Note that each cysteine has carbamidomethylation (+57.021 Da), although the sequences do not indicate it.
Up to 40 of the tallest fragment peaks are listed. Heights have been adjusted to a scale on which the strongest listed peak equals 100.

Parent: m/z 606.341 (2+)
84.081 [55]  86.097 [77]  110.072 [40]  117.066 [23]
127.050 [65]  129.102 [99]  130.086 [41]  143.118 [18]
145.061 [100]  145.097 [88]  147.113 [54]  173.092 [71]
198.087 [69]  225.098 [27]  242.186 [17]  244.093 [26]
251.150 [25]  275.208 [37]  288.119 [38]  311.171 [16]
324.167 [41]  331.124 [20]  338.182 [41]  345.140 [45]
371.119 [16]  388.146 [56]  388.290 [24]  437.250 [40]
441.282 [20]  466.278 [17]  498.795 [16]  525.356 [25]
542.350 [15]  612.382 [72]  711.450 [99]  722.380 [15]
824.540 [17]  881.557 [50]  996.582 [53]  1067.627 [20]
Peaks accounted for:
mz,ion
147.113,y1 +K
275.208,y2 +K
388.290,y3 +L
612.382,y5 +SH
711.450,y6 +V
824.540,y7 +I
881.557,y8 +G
441.282,y8++
996.582,y9 +D
498.795,y9++
1067.627,y10 +A
145.061,b1 +[Carbamyl]-T
331.124,b3 +AD
388.146,b4 +G
129.102,y1-H2O
130.086,y1-NH3
198.087,b2-H2O
117.066,a1
225.098,internal SH
242.186,internal LK
244.093,internal ADG
251.150,internal HL
324.167,internal VSH
338.182,internal SHL
437.250,internal IVSH
466.278,internal SHLK
84.081,K-NH3 immonium
86.097,L/I immonium
110.072,H immonium
Top hit: [Carbamyl]-TADGIVSHLKK [99%]
Modifications: carbamylation on the N-terminus; Theoretical neutral mass: 1210.6670 Da; Explained intensity: 76%; Cleavages seen: 9 of 10; Organism: Homo sapiens; Measured neutral mass: 1210.667 Da; Order not fixed by the main ion series: S7-H8

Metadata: Biological source: Homo sapiens. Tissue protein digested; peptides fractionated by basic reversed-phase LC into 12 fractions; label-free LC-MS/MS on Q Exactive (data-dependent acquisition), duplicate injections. Recorded for this sample: material: lung tissue; clinical group: lung squamous cell carcinoma tumor; method: label-free LC-MS/MS, Q Exactive, basic reversed-phase fractionation; fraction: bRPLC fraction 04. The proteins underwent trypsin digestion. These are HCD spectra.